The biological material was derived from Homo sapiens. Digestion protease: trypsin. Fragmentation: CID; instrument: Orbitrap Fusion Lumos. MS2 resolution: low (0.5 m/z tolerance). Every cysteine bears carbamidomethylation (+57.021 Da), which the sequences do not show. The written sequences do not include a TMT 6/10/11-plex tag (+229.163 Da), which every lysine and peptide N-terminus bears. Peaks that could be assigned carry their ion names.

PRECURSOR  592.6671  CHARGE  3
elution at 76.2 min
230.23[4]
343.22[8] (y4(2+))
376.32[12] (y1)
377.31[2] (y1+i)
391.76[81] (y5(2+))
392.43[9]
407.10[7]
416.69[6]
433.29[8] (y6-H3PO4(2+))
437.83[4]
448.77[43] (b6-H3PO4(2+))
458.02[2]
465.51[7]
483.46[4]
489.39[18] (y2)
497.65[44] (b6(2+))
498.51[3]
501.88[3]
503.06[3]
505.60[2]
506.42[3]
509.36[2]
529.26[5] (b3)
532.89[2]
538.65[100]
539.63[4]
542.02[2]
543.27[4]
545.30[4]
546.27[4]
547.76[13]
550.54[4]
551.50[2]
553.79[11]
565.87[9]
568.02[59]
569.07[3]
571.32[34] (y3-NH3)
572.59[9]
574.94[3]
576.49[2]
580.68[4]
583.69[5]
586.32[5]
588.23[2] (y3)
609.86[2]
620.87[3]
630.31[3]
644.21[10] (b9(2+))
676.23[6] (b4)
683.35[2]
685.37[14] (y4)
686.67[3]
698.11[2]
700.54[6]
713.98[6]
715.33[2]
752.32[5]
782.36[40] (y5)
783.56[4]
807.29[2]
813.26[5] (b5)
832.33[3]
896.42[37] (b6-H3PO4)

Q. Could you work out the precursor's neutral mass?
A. 1774.979 Da, which is the difference m/z − 1.00728 multiplied by 3.

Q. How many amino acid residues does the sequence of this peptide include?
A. Peptide length = 11 residues.

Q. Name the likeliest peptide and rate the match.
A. {"SLVM[Oxidation]HT[Phospho]PPVLK": "99%"}